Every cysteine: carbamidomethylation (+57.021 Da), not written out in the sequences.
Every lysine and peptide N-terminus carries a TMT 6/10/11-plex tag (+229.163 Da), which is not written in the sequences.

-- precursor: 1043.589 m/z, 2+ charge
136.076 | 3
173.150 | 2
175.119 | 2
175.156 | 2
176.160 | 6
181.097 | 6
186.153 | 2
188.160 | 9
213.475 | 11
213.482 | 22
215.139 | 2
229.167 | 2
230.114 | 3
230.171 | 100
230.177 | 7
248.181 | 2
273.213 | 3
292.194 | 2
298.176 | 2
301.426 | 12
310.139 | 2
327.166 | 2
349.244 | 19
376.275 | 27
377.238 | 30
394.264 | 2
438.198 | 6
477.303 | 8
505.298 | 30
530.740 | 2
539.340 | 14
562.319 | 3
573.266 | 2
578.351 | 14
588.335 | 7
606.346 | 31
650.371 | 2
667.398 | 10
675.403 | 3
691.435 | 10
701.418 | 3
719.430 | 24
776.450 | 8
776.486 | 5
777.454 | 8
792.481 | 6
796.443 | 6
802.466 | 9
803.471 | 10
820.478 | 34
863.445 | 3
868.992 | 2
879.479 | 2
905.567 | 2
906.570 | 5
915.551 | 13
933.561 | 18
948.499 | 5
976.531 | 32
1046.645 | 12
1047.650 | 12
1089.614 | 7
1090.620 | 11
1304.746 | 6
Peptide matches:
1) FQTITILPM[Oxidation]EQYK | near certain
Calculated mass: 2085.1586 Da
Bonds covered: 11 of 12
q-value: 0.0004
Protein: RAS protein activator like 2 (Rasal2, E9PW37)
Protein's organism: Mus musculus
Order not fixed by the main ion series: P8-M9
Identified fragments: 136.076 [Y immonium], 215.139 [int TI], 230.114 [int QT], 230.171 [intact tag], 349.244 [a(1)], 376.275 [y(1)], 377.238 [b(1)], 477.303 [a(2)], 505.298 [b(2)], 539.340 [y(2)], 578.351 [a(3)], 588.335 [b(3)-H2O], 606.346 [b(3)], 650.371 [y(3)-NH3], 667.398 [y(3)], 691.435 [a(4)], 701.418 [b(4)-H2O], 719.430 [b(4)], 792.481 [a(5)], 796.443 [y(4)], 802.466 [b(5)-H2O], 820.478 [b(5)], 879.479 [y(5)-CH4SO], 905.567 [a(6)], 915.551 [b(6)-H2O], 933.561 [b(6)], 976.531 [y(6)-CH4SO], 1046.645 [b(7)], 1047.650 [b(7) 13C], 1089.614 [y(7)-CH4SO]

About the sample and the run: Sample species: Mus musculus. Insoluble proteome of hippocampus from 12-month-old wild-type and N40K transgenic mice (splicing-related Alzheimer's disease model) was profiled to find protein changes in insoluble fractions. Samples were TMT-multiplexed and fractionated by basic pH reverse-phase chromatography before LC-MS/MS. Sample conditions: run type: fraction series; material: hippocampus; time: 12 months of age; extract: RIPA-insoluble fraction (8 M urea, 2% SDS); tmt mix: wild type and N40K transgenic; fraction: 33. The protease used was trypsin. Fragmentation by HCD; spectra measured on Q Exactive HF.